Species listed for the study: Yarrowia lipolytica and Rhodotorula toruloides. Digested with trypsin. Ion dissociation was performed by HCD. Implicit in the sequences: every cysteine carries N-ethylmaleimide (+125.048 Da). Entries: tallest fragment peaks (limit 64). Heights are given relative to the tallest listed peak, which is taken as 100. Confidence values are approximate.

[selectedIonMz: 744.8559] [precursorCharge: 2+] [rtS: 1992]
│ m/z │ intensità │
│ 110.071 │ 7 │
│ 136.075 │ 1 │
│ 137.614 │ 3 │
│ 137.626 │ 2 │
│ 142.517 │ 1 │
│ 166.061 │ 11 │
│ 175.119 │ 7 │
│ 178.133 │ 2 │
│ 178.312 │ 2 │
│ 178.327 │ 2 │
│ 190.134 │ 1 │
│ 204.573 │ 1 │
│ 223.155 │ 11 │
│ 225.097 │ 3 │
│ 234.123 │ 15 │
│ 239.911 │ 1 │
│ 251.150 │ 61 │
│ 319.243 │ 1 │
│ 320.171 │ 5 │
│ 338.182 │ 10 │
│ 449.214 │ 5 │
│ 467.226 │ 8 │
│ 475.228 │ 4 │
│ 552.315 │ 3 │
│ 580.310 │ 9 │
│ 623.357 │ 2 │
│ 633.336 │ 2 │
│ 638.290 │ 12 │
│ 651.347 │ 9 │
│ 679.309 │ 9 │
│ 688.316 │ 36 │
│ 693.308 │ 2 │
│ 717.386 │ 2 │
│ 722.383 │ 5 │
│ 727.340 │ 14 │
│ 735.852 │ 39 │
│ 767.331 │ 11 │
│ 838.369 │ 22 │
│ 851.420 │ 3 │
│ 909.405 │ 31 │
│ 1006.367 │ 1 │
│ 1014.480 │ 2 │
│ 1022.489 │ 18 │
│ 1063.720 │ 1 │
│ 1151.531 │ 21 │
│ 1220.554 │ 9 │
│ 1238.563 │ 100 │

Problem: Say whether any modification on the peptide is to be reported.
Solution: The answer is no.

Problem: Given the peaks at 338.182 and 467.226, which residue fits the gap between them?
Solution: Gap of 129.044 observed, consistent with residue mass 129.043 for glutamate (E).

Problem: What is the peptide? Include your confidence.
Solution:
1) LHSELAAEYGGADR (prob. 99%)

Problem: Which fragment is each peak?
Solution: 175.119 y1; 475.228 y5; 638.290 y6; 767.331 y7; 838.369 y8; 909.405 y9; 1022.489 y10; 1151.531 y11; 1238.563 y12; 688.316 y13(2+); 251.150 b2; 338.182 b3; 467.226 b4; 580.310 b5; 651.347 b6; 722.383 b7; 851.420 b8; 1014.480 b9; 1220.554 y12-H2O; 679.309 y13-H2O(2+); 320.171 b3-H2O; 449.214 b4-H2O; 633.336 b6-H2O; 223.155 a2; 552.315 a5; 735.852 precursor-H2O(2+); 225.097 HS internal; 110.071 immonium H; 136.075 immonium Y